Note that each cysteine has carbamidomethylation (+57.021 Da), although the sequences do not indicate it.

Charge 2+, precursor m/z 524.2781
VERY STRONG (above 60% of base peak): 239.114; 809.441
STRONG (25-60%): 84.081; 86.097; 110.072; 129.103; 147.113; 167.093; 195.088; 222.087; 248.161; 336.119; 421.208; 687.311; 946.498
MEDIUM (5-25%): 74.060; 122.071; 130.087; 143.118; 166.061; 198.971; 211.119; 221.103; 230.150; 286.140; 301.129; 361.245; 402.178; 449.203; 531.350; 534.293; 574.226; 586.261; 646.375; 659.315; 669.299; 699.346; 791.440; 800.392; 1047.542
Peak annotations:
y1: 147.113
y2: 248.161
y3: 361.245
y5: 531.350
y6: 646.375
y7: 809.441
y8: 946.498
b2: 239.114
b3: 402.178
b5: 574.226
b6: 687.311
b7: 800.392
y1-H2O: 129.103
y1-NH3: 130.087
y2-H2O: 230.150
b2-H2O: 221.103
b6-H2O: 669.299
a1: 74.060
a2: 211.119
a6: 659.315
prec: 1047.542
int DGI: 286.140
int HY: 301.129
int YDG: 336.119
int YDGI: 449.203
imm. K-NH3: 84.081
imm. L/I: 86.097
imm. H: 110.072
What it could be:
1. THYDGIITK (confidence 99%)
Mods: none; Formula: C47H74N12O15; Share of listed intensity explained: 78%; Cleavages seen: 8 of 8; Neutral mass: 1046.542 Da; Stretches of unproven order: none

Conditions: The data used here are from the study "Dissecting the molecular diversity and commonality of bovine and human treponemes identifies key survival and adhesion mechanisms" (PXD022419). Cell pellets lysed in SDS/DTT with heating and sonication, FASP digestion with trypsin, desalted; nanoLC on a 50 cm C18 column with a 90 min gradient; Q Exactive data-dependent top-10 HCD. Recorded for this sample: organism: Treponema phagedenis; material: cell pellet. Digestion was done with trypsin. The instrument was Q Exactive.